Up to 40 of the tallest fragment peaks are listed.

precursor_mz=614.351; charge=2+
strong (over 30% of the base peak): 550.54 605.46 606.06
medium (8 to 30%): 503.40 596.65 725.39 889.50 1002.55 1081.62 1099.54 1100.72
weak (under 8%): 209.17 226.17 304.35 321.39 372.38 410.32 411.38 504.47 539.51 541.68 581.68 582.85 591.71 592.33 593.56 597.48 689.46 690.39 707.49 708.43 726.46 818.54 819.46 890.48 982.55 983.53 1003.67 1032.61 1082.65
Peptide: KPLAEADLSGVK - 99%
Mods: none | Molecular formula: C54H94N14O18 | Monoisotopic mass: 1226.6871 Da | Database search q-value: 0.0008 | Residues the ladder does not order: A6-D7, L8-G10
Explained peaks:
| m/z | ion |
|---|---|
| 209.17 | b2-NH3 |
| 226.17 | b2 |
| 321.39 | b3-H2O |
| 372.38 | y4-H2O |
| 410.32 | b4 |
| 503.40 | y5 |
| 504.47 | y5+i |
| 539.51 | b5 |
| 550.54 | y11^2 |
| 592.33 | b6-H2O |
| 605.46 | precursor-H2O^2 |
| 689.46 | y7 |
| 690.39 | y7+i |
| 707.49 | b7-H2O |
| 725.39 | b7 |
| 726.46 | b7+i |
| 818.54 | y8 |
| 819.46 | y8+i |
| 889.50 | y9 |
| 890.48 | y9+i |
| 982.55 | b10 |
| 983.53 | b10+i |
| 1002.55 | y10 |
| 1003.67 | y10+i |
| 1081.62 | b11 |
| 1099.54 | y11 |
| 1100.72 | y11+i |

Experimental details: The sample analysed here came from Magallana gigas. Recorded for this sample: material: gill mitochondria. Proteins were cut into peptides with trypsin. For these spectra the fragmentation method was CID. Fragments were measured at unit resolution, so match them within 0.5 m/z.